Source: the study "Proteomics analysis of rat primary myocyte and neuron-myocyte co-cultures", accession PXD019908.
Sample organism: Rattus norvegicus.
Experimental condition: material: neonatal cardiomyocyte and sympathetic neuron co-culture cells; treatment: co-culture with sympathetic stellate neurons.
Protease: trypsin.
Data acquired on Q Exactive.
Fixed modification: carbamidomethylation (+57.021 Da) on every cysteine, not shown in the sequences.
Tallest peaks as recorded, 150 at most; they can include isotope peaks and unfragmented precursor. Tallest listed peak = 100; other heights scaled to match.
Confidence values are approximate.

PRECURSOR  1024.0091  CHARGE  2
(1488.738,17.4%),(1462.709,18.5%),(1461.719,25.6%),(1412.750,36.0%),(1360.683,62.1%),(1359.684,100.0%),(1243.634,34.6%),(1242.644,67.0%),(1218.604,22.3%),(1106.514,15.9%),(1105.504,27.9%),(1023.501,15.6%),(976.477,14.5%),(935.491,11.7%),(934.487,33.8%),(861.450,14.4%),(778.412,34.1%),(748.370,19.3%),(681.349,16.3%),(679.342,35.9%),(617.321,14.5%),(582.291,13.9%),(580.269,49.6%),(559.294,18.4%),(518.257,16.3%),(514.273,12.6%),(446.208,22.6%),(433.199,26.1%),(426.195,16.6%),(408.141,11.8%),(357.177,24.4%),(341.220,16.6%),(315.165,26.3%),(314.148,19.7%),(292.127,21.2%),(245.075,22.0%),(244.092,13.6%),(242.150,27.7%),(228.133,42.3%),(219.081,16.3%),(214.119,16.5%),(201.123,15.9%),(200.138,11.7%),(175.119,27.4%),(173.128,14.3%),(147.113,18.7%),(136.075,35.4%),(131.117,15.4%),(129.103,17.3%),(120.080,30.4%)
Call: MSLNLEPDNVGVVVFGNDK
Assignment confidence: 99%
Mods: none; Elemental formula: C89H143N23O30S; Calculated monoisotopic mass: 2046.0092 Da; Bond coverage: 10 of 18; Neutral mass: 2046.004 Da; Specificity: one end was not made by the enzyme; Residues whose order the peaks leave open: M1-S2, L3-N4, P7-V10, G11-V12, G16-D18
Fragment assignments: y1+ 147.113; y4+ 433.199; y5+ 580.269; y6+ 679.342; y7+ 778.412; y9+ 934.487; y13+ 1359.684; y14+ 1488.738; b2+ 219.081; b4+ 446.208; b5+ 559.294; y1-H2O+ 129.103; b3-H2O+ 314.148; int(SLN) 315.165; int(LNL) 341.220; int(NLE) 357.177; int(PDNVGV) 582.291; imm. F 120.080; y9+ 13C 935.491; y13+ 13C 1360.683